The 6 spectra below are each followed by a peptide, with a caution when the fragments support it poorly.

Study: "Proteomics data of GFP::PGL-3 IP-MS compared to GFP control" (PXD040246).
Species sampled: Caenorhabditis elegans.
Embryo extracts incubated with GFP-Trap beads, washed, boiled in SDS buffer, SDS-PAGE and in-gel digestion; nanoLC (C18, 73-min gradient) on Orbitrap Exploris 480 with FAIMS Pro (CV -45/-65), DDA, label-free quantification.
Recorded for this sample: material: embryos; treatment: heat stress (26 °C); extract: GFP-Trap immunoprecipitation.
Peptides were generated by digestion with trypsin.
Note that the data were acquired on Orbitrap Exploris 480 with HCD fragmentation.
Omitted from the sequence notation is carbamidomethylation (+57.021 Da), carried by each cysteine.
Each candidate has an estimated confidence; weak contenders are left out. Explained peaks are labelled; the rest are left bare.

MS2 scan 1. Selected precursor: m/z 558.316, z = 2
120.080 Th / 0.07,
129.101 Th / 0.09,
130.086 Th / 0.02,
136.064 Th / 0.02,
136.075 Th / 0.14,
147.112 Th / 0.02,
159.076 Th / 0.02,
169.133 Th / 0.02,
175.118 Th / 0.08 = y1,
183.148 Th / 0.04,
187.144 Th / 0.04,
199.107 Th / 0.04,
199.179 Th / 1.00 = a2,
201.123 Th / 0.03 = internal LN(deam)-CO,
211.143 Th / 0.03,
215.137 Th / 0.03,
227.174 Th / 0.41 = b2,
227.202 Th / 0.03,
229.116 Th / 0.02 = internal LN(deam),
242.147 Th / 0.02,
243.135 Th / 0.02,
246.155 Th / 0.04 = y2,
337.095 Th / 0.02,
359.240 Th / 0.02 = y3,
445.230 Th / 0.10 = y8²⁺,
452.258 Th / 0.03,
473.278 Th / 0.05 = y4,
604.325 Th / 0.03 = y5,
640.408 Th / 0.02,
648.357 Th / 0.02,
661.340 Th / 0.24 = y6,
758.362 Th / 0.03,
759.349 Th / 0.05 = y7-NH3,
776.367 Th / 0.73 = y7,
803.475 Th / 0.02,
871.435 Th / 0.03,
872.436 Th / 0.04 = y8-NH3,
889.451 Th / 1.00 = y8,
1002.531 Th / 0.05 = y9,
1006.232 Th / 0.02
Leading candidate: LILN(deam)GMNIAR
Probability correct: 99%
Also possible: none
Calculated mass: 1114.6169 Da
Matched intensity: 82%

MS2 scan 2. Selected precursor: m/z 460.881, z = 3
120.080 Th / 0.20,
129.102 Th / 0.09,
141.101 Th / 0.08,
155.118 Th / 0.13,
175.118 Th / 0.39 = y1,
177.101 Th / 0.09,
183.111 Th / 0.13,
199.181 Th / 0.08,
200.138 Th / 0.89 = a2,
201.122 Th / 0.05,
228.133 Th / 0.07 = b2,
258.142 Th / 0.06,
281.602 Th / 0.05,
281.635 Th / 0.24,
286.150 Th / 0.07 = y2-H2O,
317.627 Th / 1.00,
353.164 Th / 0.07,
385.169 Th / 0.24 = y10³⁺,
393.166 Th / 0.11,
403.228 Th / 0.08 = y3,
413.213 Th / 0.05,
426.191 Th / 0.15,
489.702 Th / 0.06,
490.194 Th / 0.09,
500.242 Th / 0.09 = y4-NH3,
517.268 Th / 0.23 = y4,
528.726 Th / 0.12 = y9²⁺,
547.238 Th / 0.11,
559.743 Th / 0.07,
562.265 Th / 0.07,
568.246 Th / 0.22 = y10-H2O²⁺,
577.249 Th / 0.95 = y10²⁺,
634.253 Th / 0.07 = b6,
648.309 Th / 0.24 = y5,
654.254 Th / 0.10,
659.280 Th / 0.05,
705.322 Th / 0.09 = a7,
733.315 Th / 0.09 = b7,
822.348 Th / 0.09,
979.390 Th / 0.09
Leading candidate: NIPGVDVMNVER plus a calcium ion in place of two protons (+37.947 Da), site not determined
Probability correct: 90%
Also possible: none

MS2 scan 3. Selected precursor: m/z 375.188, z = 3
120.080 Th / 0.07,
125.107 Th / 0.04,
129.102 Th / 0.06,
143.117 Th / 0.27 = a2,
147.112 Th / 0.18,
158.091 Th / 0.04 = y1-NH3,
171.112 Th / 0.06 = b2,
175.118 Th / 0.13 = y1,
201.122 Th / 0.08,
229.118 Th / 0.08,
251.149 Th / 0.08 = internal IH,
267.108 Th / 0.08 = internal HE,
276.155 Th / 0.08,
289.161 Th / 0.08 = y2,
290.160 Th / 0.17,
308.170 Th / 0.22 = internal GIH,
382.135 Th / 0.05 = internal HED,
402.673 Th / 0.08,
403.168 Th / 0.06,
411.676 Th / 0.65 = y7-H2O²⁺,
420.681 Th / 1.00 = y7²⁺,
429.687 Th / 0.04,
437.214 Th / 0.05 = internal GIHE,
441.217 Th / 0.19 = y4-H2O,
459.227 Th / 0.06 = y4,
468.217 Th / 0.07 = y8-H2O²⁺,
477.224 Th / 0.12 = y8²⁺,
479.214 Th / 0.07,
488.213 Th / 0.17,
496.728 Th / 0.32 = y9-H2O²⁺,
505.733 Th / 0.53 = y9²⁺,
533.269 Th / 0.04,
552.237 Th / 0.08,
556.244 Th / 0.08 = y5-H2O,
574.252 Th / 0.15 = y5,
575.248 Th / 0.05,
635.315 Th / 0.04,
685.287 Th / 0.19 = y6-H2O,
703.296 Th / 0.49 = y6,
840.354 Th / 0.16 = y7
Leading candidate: LGIHEDST(-h2o)NR
Probability correct: 55%
Also possible: LGIHEDS(-h2o)TNR [35%]

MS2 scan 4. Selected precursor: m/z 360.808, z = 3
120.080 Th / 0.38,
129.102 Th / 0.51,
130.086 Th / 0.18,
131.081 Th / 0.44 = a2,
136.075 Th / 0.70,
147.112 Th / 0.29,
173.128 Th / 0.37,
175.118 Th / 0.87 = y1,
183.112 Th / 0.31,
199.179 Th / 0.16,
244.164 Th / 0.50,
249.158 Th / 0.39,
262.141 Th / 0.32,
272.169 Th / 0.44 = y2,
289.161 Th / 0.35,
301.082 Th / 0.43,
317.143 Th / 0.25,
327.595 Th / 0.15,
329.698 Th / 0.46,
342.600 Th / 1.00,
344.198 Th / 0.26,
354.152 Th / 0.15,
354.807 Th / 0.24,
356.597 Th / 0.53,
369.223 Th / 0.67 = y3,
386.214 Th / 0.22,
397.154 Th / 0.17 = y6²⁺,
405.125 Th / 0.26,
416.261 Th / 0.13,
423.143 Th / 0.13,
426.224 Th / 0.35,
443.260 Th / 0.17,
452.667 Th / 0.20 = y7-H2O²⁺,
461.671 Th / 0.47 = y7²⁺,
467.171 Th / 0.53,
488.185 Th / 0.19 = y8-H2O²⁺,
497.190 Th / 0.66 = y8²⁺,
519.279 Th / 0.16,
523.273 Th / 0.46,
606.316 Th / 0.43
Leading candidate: SAECPEPPR with a calcium ion in place of two protons (+37.947 Da) (unlocalised)
Probability correct: 90%
Also possible: none

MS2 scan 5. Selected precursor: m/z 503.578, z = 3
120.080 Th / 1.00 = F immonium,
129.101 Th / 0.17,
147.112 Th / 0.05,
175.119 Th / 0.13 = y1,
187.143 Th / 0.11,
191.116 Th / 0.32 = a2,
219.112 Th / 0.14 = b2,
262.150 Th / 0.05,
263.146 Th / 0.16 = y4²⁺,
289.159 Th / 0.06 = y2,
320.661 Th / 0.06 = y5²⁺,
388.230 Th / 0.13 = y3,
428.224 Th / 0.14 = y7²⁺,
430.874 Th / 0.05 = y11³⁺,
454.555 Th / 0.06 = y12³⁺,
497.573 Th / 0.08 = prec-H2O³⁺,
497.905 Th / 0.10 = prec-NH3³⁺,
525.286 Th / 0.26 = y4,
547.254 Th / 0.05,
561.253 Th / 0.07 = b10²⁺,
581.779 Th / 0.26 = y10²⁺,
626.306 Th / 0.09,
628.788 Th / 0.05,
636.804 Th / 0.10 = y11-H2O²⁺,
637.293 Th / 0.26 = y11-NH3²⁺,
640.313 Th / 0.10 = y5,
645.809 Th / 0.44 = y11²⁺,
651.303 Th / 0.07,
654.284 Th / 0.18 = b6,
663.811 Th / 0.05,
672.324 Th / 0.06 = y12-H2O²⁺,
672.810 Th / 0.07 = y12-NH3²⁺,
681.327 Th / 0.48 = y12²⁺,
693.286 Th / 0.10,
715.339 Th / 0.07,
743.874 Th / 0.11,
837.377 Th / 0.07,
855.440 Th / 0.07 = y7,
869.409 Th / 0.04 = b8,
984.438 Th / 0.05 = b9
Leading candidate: FAQGLDSKDHVNR + a sodium ion in place of a proton (+21.982 Da) (site open)
Probability correct: 90%
Also possible: none

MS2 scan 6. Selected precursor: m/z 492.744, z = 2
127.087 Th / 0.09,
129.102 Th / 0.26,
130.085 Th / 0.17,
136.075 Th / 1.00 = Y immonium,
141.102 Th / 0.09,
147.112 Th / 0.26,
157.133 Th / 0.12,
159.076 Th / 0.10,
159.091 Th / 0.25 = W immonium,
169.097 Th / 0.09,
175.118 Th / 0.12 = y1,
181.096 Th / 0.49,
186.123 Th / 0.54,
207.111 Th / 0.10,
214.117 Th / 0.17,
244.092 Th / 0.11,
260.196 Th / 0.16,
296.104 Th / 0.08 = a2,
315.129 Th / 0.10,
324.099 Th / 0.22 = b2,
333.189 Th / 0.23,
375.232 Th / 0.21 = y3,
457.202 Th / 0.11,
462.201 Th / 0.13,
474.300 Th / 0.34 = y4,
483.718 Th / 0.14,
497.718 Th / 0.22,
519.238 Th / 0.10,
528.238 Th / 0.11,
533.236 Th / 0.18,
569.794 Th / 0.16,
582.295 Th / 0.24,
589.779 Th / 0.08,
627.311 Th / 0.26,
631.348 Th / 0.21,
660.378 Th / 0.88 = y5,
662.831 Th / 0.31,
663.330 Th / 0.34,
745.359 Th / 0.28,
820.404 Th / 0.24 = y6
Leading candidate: YCWVLSR with an M+1 precursor
Probability correct: 99%
Also possible: none
Calculated mass: 982.4695 Da
Matched intensity: 36%